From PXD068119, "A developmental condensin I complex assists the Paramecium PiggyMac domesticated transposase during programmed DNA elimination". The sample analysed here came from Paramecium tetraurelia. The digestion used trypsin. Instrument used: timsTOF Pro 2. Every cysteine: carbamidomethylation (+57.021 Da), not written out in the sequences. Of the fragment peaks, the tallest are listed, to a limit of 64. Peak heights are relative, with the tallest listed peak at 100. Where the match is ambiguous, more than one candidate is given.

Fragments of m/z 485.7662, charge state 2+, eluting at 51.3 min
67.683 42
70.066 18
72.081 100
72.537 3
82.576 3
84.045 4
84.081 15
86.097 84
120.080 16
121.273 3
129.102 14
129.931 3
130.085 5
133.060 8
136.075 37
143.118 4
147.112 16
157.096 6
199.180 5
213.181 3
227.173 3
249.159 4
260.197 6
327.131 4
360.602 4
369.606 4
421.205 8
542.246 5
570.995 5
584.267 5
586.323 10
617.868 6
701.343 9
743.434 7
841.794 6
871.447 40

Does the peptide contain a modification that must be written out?
Negative.

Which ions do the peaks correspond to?
72.081 -> imm. V, 86.097 -> imm. L/I, 871.447 -> y7, 136.075 -> imm. Y, 147.112 -> y1, 84.081 -> imm. K-NH3, 129.102 -> a2, 586.323 -> y4, 701.343 -> y5, 157.096 -> b2, 260.197 -> y2, 130.085 -> y1-NH3, 327.131 -> YY internal

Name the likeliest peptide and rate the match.
VGLDYYIK
Assignment confidence: confident

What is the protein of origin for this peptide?
PX domain-containing protein (GSPATT00027589001, A0BDE4), residues 84 to 91; it is shared, with other genes numbering 1.

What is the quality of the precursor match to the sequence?
Taking 485.7658 as the calculated m/z, the error equals +0.7 ppm.

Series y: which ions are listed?
y1, y2, y4, y5 and y7.